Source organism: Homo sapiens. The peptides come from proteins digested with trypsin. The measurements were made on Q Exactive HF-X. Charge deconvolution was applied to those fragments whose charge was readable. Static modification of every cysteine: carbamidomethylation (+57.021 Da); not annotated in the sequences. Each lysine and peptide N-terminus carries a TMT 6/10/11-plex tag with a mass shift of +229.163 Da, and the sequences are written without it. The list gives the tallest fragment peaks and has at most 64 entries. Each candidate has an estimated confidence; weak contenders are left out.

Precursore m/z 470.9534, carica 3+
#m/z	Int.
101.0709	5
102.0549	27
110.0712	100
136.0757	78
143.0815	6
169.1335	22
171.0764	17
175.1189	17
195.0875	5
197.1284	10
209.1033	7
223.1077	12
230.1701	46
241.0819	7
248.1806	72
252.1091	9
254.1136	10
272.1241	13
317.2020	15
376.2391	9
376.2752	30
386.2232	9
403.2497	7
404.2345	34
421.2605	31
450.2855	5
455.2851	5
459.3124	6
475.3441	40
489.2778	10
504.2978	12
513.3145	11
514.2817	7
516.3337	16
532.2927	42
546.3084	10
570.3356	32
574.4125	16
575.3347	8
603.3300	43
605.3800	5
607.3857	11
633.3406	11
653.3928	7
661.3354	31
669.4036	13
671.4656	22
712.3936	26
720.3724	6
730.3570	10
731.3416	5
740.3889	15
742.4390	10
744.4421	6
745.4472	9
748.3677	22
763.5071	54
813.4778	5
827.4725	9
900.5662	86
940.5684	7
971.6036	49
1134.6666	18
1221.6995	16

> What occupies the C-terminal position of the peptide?
Lysine [K].

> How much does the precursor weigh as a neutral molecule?
Neutral mass = 3 × (m/z − 1.00728) = 1409.838 Da.

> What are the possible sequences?
ASTGGHPVVK (fairly high)

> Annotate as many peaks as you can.
110.0712: H immonium
230.1701: intact tag
252.1091: int GGH
376.2752: y1+
475.3441: y2+
546.3084: b4+
574.4125: y3+
575.3347: a5+
603.3300: b5+
671.4656: y4+
712.3936: a6+
740.3889: b6+

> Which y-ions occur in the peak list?
y1, y2, y3 and y4.

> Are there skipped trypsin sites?
No.